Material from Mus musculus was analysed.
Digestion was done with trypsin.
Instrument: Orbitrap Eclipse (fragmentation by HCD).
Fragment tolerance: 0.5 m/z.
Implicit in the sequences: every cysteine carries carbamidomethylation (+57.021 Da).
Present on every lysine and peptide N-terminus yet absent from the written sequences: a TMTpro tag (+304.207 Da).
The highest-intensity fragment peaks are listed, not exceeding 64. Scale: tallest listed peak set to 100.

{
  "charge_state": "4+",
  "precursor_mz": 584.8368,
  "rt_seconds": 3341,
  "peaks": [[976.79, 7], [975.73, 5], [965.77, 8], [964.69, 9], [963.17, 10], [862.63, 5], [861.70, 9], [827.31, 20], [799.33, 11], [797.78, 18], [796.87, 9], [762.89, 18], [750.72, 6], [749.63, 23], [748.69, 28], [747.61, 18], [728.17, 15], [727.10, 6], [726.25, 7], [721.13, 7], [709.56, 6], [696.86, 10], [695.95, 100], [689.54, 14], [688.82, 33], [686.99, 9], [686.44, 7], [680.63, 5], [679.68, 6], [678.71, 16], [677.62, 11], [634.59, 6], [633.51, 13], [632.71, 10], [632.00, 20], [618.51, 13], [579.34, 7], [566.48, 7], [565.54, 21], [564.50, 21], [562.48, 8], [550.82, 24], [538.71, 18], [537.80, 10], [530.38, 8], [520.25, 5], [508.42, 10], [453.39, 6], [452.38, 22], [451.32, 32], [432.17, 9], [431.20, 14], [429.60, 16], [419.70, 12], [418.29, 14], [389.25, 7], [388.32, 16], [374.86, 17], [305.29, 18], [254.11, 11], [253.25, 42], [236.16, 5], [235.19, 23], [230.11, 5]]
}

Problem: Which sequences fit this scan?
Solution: LRAPDLEYLFEKPH - confident, 99%

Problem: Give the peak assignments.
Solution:
y2	253.25
y6^2+	537.80
y10^2+	797.78
b1	418.29
b5^2+	429.60
b7^2+	550.82
b8^2+	632.00
b9^2+	688.82
y2-H2O	235.19